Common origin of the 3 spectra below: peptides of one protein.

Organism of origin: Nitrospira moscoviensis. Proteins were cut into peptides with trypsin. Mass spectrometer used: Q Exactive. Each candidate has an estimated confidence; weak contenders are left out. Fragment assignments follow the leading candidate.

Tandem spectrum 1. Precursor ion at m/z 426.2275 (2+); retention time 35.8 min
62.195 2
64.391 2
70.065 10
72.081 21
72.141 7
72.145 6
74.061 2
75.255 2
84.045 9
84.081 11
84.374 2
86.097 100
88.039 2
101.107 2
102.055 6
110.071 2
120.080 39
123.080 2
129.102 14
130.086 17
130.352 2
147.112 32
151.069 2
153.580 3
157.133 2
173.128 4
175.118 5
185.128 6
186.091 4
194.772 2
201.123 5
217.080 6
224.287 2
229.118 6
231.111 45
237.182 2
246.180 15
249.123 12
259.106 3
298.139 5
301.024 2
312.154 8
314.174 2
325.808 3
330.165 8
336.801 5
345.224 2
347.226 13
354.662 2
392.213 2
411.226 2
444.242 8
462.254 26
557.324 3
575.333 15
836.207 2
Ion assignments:
m/z 147.11: y1
m/z 246.18: y2
m/z 347.23: y3
m/z 462.25: y4
m/z 575.33: y5
m/z 129.10: y1-H2O
m/z 130.09: y1-NH3
m/z 444.24: y4-H2O
m/z 557.32: y5-H2O
m/z 259.11: b2-H2O
m/z 102.06: a1
m/z 249.12: a2
m/z 173.13: int(TV-CO)
m/z 201.12: int(TV)
m/z 217.08: int(DT)
m/z 229.12: int(LD)
m/z 312.15: int(LDT-H2O)
m/z 330.17: int(LDT)
m/z 72.08: imm. V
m/z 74.06: imm. T
m/z 84.05: imm. E-H2O
m/z 84.08: imm. K-NH3
m/z 86.10: imm. L/I
m/z 88.04: imm. D
m/z 101.11: imm. K
m/z 120.08: imm. F
Rank 1: EFLDTVK (99%)

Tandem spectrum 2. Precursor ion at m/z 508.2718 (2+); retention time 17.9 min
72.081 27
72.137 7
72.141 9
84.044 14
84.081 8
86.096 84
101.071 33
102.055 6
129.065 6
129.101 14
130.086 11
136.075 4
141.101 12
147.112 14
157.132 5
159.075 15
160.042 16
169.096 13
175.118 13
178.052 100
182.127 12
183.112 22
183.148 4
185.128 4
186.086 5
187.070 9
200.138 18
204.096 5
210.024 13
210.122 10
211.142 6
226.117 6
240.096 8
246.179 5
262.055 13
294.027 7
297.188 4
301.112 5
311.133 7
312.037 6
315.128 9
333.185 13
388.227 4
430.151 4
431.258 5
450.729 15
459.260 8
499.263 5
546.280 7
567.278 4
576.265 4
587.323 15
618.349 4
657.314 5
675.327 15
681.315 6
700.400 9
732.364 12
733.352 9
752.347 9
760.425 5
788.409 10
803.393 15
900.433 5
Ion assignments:
m/z 147.11: y1
m/z 246.18: y2
m/z 431.26: y4
m/z 546.28: y5
m/z 675.33: y6
m/z 788.41: y7
m/z 129.10: y1-H2O
m/z 130.09: y1-NH3
m/z 657.31: y6-H2O
m/z 210.12: b2-H2O
m/z 567.28: b5-H2O
m/z 681.32: b6-H2O
m/z 752.35: b7-H2O
m/z 101.07: a1
m/z 200.14: a2
m/z 499.26: prec-H2O^2
m/z 301.11: int(DNA)
m/z 430.15: int(EDNA)
m/z 72.08: imm. V
m/z 84.04: imm. E-H2O
m/z 84.08: imm. K-NH3
m/z 86.10: imm. L/I
m/z 102.06: imm. E
Rank 1: QVIEDNAVK (99%)

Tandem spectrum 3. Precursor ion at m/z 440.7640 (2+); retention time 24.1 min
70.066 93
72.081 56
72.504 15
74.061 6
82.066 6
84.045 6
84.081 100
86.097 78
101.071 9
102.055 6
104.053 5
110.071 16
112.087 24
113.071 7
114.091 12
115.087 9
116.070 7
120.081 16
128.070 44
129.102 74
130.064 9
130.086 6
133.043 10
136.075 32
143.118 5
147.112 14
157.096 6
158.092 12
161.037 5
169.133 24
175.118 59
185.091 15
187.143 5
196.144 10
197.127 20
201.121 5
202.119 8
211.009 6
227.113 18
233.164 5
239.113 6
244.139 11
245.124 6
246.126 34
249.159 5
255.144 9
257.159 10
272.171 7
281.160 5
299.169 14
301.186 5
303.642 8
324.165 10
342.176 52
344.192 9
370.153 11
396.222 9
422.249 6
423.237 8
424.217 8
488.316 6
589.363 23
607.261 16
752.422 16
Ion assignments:
m/z 175.12: y1
m/z 488.32: y4
m/z 589.36: y5
m/z 752.42: y6
m/z 158.09: y1-NH3
m/z 74.06: imm. T
m/z 84.08: imm. K-NH3
m/z 86.10: imm. L/I
m/z 112.09: imm. R-NH3
m/z 136.08: imm. Y
Rank 1: KYTISLR (95%)

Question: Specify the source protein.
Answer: Phenylalanine--tRNA ligase alpha subunit (pheS, A0A0K2G826).

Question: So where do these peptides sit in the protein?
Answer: QVIEDNAVK (176-184), KYTISLR (244-250), EFLDTVK (264-270).

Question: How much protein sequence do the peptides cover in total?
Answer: Coverage by residue: 23 of 521 (4%).